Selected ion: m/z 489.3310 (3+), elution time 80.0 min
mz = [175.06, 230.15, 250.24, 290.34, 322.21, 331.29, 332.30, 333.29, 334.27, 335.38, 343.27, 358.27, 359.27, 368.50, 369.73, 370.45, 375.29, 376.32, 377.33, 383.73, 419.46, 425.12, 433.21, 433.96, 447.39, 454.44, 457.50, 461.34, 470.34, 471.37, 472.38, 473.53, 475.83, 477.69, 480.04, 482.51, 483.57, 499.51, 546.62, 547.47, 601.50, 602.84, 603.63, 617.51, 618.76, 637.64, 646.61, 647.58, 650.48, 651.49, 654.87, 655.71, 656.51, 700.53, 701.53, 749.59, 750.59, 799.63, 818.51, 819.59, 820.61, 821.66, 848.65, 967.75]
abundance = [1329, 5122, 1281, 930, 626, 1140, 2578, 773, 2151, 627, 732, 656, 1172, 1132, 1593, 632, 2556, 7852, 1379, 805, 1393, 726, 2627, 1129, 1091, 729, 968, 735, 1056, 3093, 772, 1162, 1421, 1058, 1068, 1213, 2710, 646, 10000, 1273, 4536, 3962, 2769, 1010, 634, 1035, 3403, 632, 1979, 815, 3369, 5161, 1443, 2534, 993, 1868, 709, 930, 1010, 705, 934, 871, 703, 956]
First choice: (tmt)-LRPAVVLLLSR [confident, 99%]
Mods: a TMT 6/10/11-plex tag on the N-terminus
Chemical formula: C65[13C]4H125N18[15N]O15
Theoretical neutral mass: 1464.9707 Da
Error: +0.3 ppm
Share of listed intensity explained: 46%
Order not shown by the fragments: P3-A4
Marked peaks: y1 at 175.06, b2++ at 250.24, b4++ at 334.27, b1 at 343.27, y3-NH3 at 358.27, y3 at 375.29, b5++ at 383.73, b6++ at 433.21, y4-H2O at 470.34, a2 at 471.37, precursor-H2O+++ at 483.57, b2 at 499.51, b8++ at 546.62, y5 at 601.50, b9++ at 602.84, b10-H2O++ at 637.64, b10++ at 646.61, b4-NH3 at 650.48, b4-NH3 isotope at 651.49, y6 at 700.53, y6 isotope at 701.53, y7 at 799.63, b6-NH3 at 848.65, y9 at 967.75

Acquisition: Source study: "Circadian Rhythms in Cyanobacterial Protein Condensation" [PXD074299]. This sample is of Synechococcus elongatus PCC 7942 = FACHB-805 origin. Sample details: strain: PCC 7942; time: dusk; extract: insoluble pellet fraction. The protein sample was treated with trypsin for digestion. Acquired on Orbitrap Fusion Lumos with CID. Low-resolution MS/MS; allow 0.5 m/z on fragment masses.